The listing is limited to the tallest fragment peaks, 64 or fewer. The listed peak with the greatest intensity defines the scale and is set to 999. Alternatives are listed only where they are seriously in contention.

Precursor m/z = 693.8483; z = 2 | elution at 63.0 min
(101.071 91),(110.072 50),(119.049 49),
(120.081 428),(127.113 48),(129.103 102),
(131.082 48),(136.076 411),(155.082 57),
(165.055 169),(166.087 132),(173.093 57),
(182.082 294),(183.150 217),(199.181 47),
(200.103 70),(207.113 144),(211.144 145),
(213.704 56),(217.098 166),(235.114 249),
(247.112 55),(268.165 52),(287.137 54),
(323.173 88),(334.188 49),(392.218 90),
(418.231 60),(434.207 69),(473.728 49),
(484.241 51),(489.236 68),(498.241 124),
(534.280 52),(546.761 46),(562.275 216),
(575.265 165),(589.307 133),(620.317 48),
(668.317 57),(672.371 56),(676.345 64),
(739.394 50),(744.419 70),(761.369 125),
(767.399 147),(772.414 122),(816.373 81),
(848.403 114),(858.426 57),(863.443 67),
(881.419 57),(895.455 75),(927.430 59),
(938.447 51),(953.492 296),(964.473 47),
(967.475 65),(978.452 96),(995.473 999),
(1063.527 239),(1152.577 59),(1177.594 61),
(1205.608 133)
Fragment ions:
101.071	immonium Q
110.072	immonium H
120.081	immonium F
136.076	immonium Y
155.082	internal GP
182.082	y1
183.150	internal PL-CO
200.103	internal AQ
207.113	a2
211.144	internal PL
217.098	b2-H2O
268.165	internal GPL
287.137	internal SAQ
334.188	internal PHV
392.218	y3
434.207	b4
489.236	b10-H2O++
498.241	b10++
546.761	b11++
562.275	internal PHVNGG
620.317	y12++
668.317	b6
739.394	a7
767.399	b7
881.419	b8
938.447	b9
953.492	y9
967.475	a10
978.452	b10-NH3
995.473	b10
1152.577	y11
1205.608	b12
Candidate sequences:
* FSAQPHVNGGPLY | 99%
PTMs: none
Calculated monoisotopic mass: 1385.6728 Da
Bond coverage: 10 of 12
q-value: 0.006
Species: Homo sapiens
Observed mass: 1385.682 Da
Order not shown by the fragments: A3-Q4, P5-H6

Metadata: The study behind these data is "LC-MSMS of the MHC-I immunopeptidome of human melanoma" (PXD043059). Source species: Homo sapiens. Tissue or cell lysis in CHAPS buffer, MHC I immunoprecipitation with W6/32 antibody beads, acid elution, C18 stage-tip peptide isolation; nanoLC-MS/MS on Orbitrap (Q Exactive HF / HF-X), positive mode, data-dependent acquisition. Experimental condition: extract: MHC class I immunoprecipitated peptides. Peptides analyzed as is, no protease digest.